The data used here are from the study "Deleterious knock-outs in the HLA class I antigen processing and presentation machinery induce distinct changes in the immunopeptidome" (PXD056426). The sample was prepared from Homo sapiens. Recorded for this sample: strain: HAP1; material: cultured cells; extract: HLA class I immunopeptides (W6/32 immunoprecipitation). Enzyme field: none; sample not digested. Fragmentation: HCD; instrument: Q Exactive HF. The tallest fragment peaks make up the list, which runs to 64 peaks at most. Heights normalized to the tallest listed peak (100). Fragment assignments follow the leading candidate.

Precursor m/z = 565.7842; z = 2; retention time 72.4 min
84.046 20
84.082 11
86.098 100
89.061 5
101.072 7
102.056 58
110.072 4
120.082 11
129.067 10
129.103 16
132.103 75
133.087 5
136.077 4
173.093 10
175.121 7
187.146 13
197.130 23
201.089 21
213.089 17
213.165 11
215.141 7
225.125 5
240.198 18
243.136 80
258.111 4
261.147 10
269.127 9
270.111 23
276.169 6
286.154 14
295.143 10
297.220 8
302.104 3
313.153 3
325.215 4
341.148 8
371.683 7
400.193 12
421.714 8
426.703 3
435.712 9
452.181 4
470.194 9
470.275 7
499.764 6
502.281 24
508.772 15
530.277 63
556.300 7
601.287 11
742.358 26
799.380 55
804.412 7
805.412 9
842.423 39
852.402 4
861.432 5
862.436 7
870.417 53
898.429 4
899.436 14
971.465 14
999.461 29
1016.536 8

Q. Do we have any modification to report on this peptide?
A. No modifications to list.

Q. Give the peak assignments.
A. y1 at 132.103 | y2 at 261.147 | y6 at 601.287 | b2 at 286.154 | b4 at 530.277 | b6 at 742.358 | b6²⁺ at 371.683 | b7 at 799.380 | b7²⁺ at 400.193 | b8 at 870.417 | b8²⁺ at 435.712 | b9 at 999.461 | y2-H2O at 243.136 | b2-NH3 at 269.127 | b8-H2O at 852.402 | b8-H2O²⁺ at 426.703 | a4 at 502.281 | a8 at 842.423 | a9 at 971.465 | internal GA-CO at 101.072 | internal GA at 129.067 | internal AE-CO at 173.093 | internal AE at 201.089 | internal PD at 213.089 | internal GAE at 258.111 | internal PDG at 270.111 | internal PDGA at 341.148 | internal PDGAE at 470.194 | imm E-H2O at 84.046 | imm L/I at 86.098 | imm E at 102.056 | imm F at 120.082

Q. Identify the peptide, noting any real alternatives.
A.
1) REPFPDGAEL: very strong

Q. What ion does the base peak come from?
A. That peak, m/z 86.098, is imm L/I: the immonium ion of leucine or isoleucine.

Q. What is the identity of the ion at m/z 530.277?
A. m/z 530.277 = b4; the first 4 residues (REPF), charge 1+.

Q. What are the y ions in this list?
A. y1, y2 and y6.

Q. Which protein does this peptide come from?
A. E3 ubiquitin-protein ligase TRIM65 (TRIM65, Q6PJ69), residues 51 to 60.